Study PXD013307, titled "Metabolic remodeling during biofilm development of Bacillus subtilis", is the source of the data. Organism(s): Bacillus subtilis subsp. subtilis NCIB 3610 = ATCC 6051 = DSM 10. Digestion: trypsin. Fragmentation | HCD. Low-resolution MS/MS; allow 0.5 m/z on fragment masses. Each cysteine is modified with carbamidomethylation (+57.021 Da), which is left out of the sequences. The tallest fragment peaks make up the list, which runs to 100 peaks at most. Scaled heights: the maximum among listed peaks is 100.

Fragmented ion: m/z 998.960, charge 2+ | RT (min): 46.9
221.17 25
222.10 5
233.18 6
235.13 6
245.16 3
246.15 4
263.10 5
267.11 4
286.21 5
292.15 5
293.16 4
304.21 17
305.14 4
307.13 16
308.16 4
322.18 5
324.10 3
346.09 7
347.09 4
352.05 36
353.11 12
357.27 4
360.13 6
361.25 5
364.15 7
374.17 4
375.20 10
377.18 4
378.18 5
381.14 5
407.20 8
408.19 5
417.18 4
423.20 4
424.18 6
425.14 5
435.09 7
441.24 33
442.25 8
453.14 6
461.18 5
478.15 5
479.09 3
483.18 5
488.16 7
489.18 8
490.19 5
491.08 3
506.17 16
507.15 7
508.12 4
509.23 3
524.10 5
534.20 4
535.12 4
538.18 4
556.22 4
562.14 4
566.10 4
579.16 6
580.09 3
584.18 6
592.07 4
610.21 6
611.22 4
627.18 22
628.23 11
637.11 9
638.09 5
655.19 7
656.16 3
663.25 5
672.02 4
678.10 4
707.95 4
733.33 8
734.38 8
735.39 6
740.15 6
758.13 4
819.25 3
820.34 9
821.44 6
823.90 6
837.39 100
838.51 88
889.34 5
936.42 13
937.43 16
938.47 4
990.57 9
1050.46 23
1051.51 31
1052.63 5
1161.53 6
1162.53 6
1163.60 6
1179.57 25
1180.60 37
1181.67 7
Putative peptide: GYMMTAYENVPLWHER (0.99)
Mods: none
Calculated mass: 1995.8971 Da
Explained intensity: 42%
Bond coverage: 11 of 15
Precursor neutral mass: 1995.905 Da
Residues whose order the peaks leave open: G1-Y2, P11-W13, E15-R16
Peak annotations: b2 221.17 | y2 304.21 | a3 324.10 | b3 352.05 | b3 M+1 353.11 | y3-H2O 423.20 | y3-NH3 424.18 | y3 441.24 | y3 M+1 442.25 | b4 483.18 | a5 556.22 | b5-H2O 566.10 | b5 584.18 | y4-NH3 610.21 | y4 or a6 627.18 | b6-H2O 637.11 | b6-H2O M+1 638.09 | b6 655.19 | b6 M+1 656.16 | y6-NH3 820.34 | y6-NH3 M+1 821.44 | y6 837.39 | y7 936.42 | y8 1050.46 | y9-H2O 1161.53 | y9 1179.57